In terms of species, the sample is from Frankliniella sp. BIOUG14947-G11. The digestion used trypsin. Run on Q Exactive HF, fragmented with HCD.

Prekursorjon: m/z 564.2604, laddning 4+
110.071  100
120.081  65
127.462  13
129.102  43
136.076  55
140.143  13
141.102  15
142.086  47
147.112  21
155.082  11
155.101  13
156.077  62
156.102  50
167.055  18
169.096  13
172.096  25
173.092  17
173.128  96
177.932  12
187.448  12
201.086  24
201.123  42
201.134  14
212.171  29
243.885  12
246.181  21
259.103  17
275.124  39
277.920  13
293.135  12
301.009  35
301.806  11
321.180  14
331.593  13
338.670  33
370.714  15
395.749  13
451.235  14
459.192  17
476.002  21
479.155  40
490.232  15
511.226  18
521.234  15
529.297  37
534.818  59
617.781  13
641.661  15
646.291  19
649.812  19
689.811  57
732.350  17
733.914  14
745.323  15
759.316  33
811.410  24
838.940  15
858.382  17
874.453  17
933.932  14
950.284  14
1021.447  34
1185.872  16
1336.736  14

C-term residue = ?
The residue is histidine (H).

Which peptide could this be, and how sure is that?
SLQK[+72.0211]M[+15.9949]AESGNVYVHDVDHH
Confidence: 90%

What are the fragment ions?
156.077 -> y(1)+ | 293.135 -> y(2)+ | 759.316 -> y(6)+ | 858.382 -> y(7)+ | 1021.447 -> y(8)+ | 511.226 -> y(8)++ | 617.781 -> y(10)++ | 646.291 -> y(11)++ | 689.811 -> y(12)++ | 201.123 -> b(2)+ | 529.297 -> b(4)+ | 338.670 -> b(5)++ | 275.124 -> y(2)-H2O+ | 745.323 -> y(13)-H2O++ | 173.128 -> a(2)+ | 259.103 -> internal SGN | 110.071 -> imm. H | 136.076 -> imm. Y

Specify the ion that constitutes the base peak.
The signal at m/z 110.071 is annotated imm. H: the immonium ion of histidine.

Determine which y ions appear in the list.
y1, y2, y6, y7, y8, y10, y11 and y12.